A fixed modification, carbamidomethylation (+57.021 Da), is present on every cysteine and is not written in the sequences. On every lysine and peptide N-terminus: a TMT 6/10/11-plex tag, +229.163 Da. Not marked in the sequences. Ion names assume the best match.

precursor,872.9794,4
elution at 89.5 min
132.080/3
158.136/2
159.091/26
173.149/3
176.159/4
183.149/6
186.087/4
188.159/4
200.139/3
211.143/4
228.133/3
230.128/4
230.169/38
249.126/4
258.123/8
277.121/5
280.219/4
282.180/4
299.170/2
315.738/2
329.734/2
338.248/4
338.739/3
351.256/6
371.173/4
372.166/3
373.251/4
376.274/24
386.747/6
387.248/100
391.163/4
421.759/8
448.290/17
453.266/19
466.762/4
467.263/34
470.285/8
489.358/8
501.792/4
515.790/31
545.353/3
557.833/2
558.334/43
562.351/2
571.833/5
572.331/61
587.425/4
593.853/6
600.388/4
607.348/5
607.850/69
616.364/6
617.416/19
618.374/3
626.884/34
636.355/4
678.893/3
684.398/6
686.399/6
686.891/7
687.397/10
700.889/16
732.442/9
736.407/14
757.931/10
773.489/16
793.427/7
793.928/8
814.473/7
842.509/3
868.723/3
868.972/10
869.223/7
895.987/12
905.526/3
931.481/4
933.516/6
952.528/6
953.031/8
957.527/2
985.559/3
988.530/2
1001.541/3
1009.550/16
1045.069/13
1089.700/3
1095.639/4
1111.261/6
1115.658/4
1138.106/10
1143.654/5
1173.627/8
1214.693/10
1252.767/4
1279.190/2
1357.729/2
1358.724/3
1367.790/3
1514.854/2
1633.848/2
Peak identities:
ion	m/z
immonium W	159.091
int PI-CO	183.149
int AN	186.087
int NL-CO	200.139
int PI	211.143
int NL	228.133
int AW-CO	230.128
intact tag	230.169
int LM[Dioxidation]-CO	249.126
int AW	258.123
int LM[Dioxidation]	277.121
int PIA	282.180
int ANL	299.170
b2++	329.734
int CPI	371.173
int WAN	372.166
y1	376.274
b3++	387.248
int NLM[Dioxidation]	391.163
b4++	467.263
y2	489.358
b5++	515.790
y5++	545.353
b6++	572.331
b1	587.425
y3-NH3	600.388
b7++	607.850
y3	617.416
y6-NH3++	618.374
y6++	626.884
int DYK	636.355
y7++	684.398
b8++	700.889
y4	732.442
b9++	736.407
y8++	757.931
b3	773.489
b10++	793.427
b10++ isotope	793.928
y9++	814.473
precursor-NH3++++	868.723
y10++	895.987
a4	905.526
b12++	931.481
b4	933.516
y11++	952.528
y11++ isotope	953.031
y12++	1009.550
y13++	1045.069
y5	1089.700
a6	1115.658
y14++	1138.106
b6	1143.654
y15++	1173.627
b7	1214.693
y6	1252.767
y7	1367.790
y8	1514.854
Top candidate: KADCPIAWANLM[Dioxidation]LFDYKDQLK [90%]
Calculated monoisotopic mass: 3487.9019 Da | Error: -3.8 ppm | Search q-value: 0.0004 | Residues whose order the peaks leave open: none

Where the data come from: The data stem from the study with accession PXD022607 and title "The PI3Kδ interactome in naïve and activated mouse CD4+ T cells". Material from Mus musculus was analysed. Recorded for this sample: material: CD4+ T cell blasts; extract: streptavidin affinity purification; mixed: p110δ-AviTag vs control pull-down, unstimulated vs TCR-stimulated. The protease used was trypsin. Fragmentation by HCD; spectra measured on Q Exactive Plus.